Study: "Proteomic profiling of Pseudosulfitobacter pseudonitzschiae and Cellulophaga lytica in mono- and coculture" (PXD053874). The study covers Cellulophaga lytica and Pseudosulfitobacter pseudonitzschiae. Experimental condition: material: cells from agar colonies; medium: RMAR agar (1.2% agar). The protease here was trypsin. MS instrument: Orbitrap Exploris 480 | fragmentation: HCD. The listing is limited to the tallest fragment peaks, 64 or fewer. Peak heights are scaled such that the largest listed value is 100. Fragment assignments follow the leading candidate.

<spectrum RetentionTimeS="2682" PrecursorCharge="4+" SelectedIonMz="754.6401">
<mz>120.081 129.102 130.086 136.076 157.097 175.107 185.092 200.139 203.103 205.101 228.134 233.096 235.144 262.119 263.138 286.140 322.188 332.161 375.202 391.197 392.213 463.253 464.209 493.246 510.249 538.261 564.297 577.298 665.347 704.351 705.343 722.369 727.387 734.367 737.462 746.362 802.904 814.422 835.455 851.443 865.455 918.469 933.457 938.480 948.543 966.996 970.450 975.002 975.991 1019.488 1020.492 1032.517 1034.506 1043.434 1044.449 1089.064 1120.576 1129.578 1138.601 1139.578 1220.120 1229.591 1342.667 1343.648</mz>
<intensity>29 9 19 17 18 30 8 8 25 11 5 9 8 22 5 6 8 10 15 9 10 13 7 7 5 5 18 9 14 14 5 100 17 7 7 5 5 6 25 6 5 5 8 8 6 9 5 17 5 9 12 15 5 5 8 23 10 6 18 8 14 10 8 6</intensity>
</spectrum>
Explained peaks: 120.081 imm. F, 129.102 y1-18, 130.086 y1-17, 136.076 imm. Y, 175.107 a2, 185.092 b2-18, 200.139 int. NL-28, 203.103 b2, 228.134 int. NL, 235.144 int. YV-28, 262.119 int. FN, 263.138 int. YV, 286.140 int. LDG, 332.161 b3-18, 375.202 int. FNL, 391.197 int. NLY, 392.213 y4, 463.253 y5, 464.209 b4, 564.297 y6, 577.298 b5, 665.347 y7, 704.351 y8-18, 705.343 y8-17, 722.369 y8, 814.422 y16(2+), 835.455 y9, 851.443 y24(3+), 938.480 y26(3+), 948.543 y10, 975.002 y19(2+), 1032.517 y20(2+), 1034.506 b18(2+), 1089.064 y21(2+), 1120.576 y12, 1129.578 y22-18(2+), 1138.601 y22(2+), 1220.120 y23(2+)
Proposed peptides:
  TTFNLYVLDGYTHKEIGDLLGTTAGTSK (very high, 99%)
PTMs: none
Mass error: +2.5 ppm
Explained intensity: 74%
Protein: RNA polymerase, sigma-24 subunit, ECF subfamily (Celly_1419, F0RHY2)
Protein's organism: Cellulophaga lytica
Measured neutral mass: 3014.531 Da
Order not fixed by the main ion series: F3-N4, G10-T12, H13-I16, G17-D18, G25-K28